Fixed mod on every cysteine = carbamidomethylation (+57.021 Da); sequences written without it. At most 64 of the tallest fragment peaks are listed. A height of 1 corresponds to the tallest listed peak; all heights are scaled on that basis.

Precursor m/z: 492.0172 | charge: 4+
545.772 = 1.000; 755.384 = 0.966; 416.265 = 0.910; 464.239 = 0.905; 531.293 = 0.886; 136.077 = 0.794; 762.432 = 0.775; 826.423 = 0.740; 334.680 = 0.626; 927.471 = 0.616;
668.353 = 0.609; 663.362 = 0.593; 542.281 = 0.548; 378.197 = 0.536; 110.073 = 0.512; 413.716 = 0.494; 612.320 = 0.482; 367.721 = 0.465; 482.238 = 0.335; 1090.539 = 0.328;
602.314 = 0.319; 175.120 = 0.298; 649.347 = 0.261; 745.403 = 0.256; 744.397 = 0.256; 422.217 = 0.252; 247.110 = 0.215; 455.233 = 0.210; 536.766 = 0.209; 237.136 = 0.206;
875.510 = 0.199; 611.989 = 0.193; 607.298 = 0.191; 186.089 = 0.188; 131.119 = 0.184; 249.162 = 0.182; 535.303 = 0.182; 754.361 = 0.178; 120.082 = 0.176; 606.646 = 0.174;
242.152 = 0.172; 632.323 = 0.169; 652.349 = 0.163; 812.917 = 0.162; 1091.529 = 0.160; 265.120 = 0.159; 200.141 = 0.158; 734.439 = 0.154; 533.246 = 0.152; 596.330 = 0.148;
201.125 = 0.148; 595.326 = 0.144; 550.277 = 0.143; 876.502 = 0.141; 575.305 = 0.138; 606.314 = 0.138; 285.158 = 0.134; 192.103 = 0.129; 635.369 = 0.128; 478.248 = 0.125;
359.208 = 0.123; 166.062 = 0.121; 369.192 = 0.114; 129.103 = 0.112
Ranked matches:
1. IQVHGQVLYTASHDGALR, 0.99
Mods: none; Formula: C86H137N27O26; Theoretical neutral mass: 1964.0228 Da; Mass error: +8.6 ppm; Share of listed intensity explained: 74%; Bond coverage: 13 of 17; From protein: WD repeat-containing protein 86 (WDR86, Q86TI4); Observed mass: 1964.040 Da; Residues the ladder does not order: I1-Q2, H4-G5, G15-L17
Ions assigned:
imm. H 110.07
imm. Y 136.08
y1 175.12
internal GQ 186.09
internal VH 237.14
b2 242.15
internal YT-H2O 247.11
internal YT 265.12
internal GQV 285.16
y6++ 334.68
y7-H2O++ 369.19
y7++ 378.20
y8++ 413.72
y4 416.27
internal QVHG 422.22
y9-H2O++ 455.23
y9++ 464.24
y5 531.29
b5 535.30
y10-H2O++ 536.77
y15+++ 542.28
y10++ 545.77
y16+++ 575.31
y11++ 602.31
a6 635.37
b6 663.36
y6 668.35
a7 734.44
b7-NH3 745.40
y7 755.38
b7 762.43
y15++ 812.92
y8 826.42
b8 875.51
y9 927.47
y10 1090.54

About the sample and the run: The sample is from Homo sapiens. The fragments were produced by HCD.